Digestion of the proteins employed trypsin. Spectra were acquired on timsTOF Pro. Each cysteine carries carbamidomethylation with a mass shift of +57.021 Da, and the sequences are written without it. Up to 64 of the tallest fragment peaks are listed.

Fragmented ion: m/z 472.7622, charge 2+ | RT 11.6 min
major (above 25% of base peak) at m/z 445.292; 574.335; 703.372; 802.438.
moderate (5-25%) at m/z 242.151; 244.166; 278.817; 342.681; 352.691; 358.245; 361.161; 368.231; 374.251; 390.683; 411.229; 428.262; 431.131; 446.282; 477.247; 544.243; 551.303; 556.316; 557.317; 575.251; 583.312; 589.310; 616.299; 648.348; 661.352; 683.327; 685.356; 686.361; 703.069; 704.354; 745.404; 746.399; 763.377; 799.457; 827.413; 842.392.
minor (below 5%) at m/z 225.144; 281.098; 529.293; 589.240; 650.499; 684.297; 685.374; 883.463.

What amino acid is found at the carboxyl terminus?
Arginine, i.e. R.

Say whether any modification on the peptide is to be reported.
Nope.

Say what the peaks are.
374.251 = y3, 445.292 = y4, 574.335 = y5, 703.372 = y6, 802.438 = y7, 242.151 = b3, 428.262 = y4-NH3, 556.316 = y5-H2O, 685.356 = y6-H2O

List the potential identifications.
AAVEEAAKR
Probability correct: 99%

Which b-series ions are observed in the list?
b3.

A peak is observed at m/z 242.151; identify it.
m/z 242.151 = b3; the first 3 residues (AAV), charge 1+.

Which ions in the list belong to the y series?
y3, y4, y5, y6 and y7.